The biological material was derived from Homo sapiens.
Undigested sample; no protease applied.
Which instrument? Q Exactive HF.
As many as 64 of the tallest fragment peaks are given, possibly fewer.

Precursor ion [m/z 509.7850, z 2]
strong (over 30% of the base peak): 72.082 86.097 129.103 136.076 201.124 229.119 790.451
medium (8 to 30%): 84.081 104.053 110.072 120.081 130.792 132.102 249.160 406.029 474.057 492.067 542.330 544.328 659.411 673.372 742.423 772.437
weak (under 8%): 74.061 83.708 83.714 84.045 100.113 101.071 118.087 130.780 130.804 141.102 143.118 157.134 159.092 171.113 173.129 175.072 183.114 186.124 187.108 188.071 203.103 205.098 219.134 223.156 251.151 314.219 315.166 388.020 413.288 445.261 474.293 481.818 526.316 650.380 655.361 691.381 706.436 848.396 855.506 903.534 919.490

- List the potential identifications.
  - DIMGKKVEV [99%]

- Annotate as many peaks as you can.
  201.124: a2+
86.097: imm L/I
229.119: b2+
790.451: y7+
72.082: imm V
84.081: imm K-NH3
659.411: y6+
673.372: b6+
104.053: imm M
772.437: b7+
474.293: y4+
655.361: b6-H2O+
118.087: y1+
186.124: internal GK
84.045: imm E-H2O
445.261: internal MGKK
413.288: internal GKKV
903.534: y8+
314.219: internal GKK

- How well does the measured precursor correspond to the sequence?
  The expected m/z is 509.7837, making the error +2.5 ppm.

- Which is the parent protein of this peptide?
  DAZ-associated protein 1 (DAZAP1, Q96EP5), residues 177 to 185.

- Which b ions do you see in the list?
  b2, b6 and b7.